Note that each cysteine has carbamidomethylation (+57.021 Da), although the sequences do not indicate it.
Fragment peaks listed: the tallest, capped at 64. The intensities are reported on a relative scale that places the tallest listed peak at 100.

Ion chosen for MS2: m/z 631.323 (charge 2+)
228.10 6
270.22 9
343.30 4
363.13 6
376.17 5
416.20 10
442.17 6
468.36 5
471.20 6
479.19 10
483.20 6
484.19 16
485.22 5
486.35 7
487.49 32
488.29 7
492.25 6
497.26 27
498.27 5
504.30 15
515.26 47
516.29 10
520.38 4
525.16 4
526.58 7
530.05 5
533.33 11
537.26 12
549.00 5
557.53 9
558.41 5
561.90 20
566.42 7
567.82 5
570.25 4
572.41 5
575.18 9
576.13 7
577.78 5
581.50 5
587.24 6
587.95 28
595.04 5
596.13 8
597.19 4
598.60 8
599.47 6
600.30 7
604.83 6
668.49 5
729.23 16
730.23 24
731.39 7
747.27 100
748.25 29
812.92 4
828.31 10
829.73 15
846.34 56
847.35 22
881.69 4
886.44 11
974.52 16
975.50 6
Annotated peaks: y8 (747.27) | y9 (846.34) | b5 (515.26) | y10 2+ (487.49) | y8 isotope (748.25) | y12 2+ (587.95) | b5-H2O (497.26) | y8-NH3 (730.23) | y9 isotope (847.35) | y10 (974.52) | y8-H2O (729.23) | y5 (504.30) | y11 2+ (537.26) | b9 (886.44) | y9-H2O (828.31) | b5 isotope (516.29) | b4 (416.20) | y6 (575.18) | b3-H2O (270.22) | y8-NH3 isotope (731.39) | y10 isotope (975.50) | y4 (376.17)
Matches:
1. STVKVN(deam)GAKNGGE (prob. 75%)
Observed mass: 1260.631 Da

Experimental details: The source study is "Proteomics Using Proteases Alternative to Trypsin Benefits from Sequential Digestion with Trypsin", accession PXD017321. Sample from Schizosaccharomyces pombe OY26. The sample: strain: oy26; material: whole cell lysate; extract: in-gel digest with GluC. The protein sample was treated with Glu-C for digestion. MS/MS on LTQ Orbitrap Elite, fragmentation by CID. Low-resolution MS/MS; allow 0.5 m/z on fragment masses.